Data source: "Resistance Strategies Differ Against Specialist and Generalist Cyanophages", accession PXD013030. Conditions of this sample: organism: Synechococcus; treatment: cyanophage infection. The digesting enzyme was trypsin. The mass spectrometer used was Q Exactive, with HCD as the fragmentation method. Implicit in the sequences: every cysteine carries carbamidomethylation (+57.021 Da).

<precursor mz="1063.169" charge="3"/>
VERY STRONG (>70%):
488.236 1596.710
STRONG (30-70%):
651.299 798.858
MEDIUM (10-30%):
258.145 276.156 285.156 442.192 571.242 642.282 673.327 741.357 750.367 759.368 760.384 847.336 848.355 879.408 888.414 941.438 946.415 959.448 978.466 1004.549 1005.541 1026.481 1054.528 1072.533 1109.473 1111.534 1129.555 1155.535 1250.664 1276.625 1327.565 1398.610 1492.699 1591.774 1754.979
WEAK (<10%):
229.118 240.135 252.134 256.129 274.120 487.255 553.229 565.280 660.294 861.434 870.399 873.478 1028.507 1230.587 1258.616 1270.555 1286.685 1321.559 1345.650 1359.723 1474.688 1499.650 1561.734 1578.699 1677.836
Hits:
  EAGPSFAVEALGFSEVPTAGDEFEVYPDEK - probable, 90%
Monoisotopic mass: 3186.4557 Da; Intensity explained: 69%; Bonds covered: 21 of 29; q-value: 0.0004; Order taken from the database: E1-S5, F6-A7, S14-E15, P27-D28, E29-K30
Peak assignments:
y2 276.156
y4 488.236
y5 651.299
y6 750.367
y7 879.408
y8 1026.481
y9 1155.535
y10 1270.555
y11 1327.565
y12 1398.610
y13 1499.650
y14 1596.710
y14^2 798.858
b5 442.192
b7 660.294
b8 759.368
b9 888.414
b10 959.448
b11 1072.533
b12 1129.555
b13 1276.625
b15 1492.699
b16 1591.774
y2-18 258.145
y14-18 1578.699
b7-18 642.282
b8-18 741.357
b9-18 870.399
b10-18 941.438
b11-18 1054.528
b12-18 1111.534
b13-18 1258.616
b14-18 1345.650
b15-18 1474.688
internal VE 229.118